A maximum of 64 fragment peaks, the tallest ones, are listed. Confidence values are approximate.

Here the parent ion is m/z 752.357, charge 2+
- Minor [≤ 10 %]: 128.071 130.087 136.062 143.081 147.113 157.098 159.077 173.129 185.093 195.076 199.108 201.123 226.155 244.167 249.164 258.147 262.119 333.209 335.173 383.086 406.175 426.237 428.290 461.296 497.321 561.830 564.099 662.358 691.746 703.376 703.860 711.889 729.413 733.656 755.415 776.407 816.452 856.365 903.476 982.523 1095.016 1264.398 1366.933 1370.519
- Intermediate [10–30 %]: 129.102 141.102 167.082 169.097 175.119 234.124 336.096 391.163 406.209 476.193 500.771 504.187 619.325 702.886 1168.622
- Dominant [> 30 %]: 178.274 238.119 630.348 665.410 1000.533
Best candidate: APS[+79.9663]PAPSSVPLGSEK
Certainty: confident, 99%
Chemical formula: C62H103N16O25P
Cleavages seen: 8 of 14
Observed mass: 1502.699 Da
Fragment annotation: 147.11 [y1] | 630.35 [y6] | 729.41 [y7] | 816.45 [y8] | 903.48 [y9] | 1000.53 [y10] | 500.77 [y10^2] | 1168.62 [y12] | 169.10 [b2] | 336.10 [b3] | 504.19 [b5] | 129.10 [y1-H2O] | 130.09 [y1-NH3] | 258.15 [y2-H2O] | 982.52 [y10-H2O] | 619.33 [y13-H3PO4^2] | 238.12 [b3-H3PO4] | 335.17 [b4-H3PO4] | 406.21 [b5-H3PO4] | 856.37 [b9-H2O] | 141.10 [a2] | 476.19 [a5] | 703.38 [parent-H3PO4^2] | 157.10 [int. PS-CO] | 167.08 [int. PS-H2O] | 185.09 [int. PS]

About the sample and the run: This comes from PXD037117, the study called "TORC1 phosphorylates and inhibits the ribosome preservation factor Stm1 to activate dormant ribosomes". The study's record names Saccharomyces cerevisiae and Homo sapiens. Sample details: extract: phosphopeptides (Fe(III)-IMAC enrichment). The mass spectrometer was Orbitrap Fusion Lumos.